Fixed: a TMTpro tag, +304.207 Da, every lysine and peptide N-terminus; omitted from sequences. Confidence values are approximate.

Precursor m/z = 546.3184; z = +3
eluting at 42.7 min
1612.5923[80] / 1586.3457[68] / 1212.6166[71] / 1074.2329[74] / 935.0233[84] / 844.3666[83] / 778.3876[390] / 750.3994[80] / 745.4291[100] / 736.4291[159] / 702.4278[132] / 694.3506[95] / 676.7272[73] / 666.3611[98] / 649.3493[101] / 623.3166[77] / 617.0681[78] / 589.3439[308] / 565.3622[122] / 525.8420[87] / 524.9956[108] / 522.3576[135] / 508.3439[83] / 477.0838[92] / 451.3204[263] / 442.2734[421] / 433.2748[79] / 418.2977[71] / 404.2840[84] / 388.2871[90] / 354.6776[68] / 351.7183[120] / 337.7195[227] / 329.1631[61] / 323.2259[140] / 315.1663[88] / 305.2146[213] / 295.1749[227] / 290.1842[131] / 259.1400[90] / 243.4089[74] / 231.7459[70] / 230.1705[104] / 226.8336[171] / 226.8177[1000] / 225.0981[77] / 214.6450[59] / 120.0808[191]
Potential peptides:
1. HFIAQGNGGK (prob. 0.99)
PTMs: only the fixed ones
Molecular formula: C61[13C]14H119N17[15N]4O19
Monoisotopic mass: 1635.9342 Da
Error: -0.5 ppm
Bond coverage: 7 of 9
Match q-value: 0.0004
Neutral mass: 1635.933 Da
Residues whose order the peaks leave open: A4-Q5, G6-N7
Matched peaks: 442.2734 is b1 | 589.3439 is b2 | 451.3204 is y1 | 295.1749 is b2^2 | 305.2146 is intact tag | 120.0808 is immonium F | 736.4291 is y5 | 702.4278 is b3 | 565.3622 is y3 | 351.7183 is b3^2 | 508.3439 is y2

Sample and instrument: Proteolysis was carried out with trypsin. These spectra were measured on Orbitrap Fusion Lumos.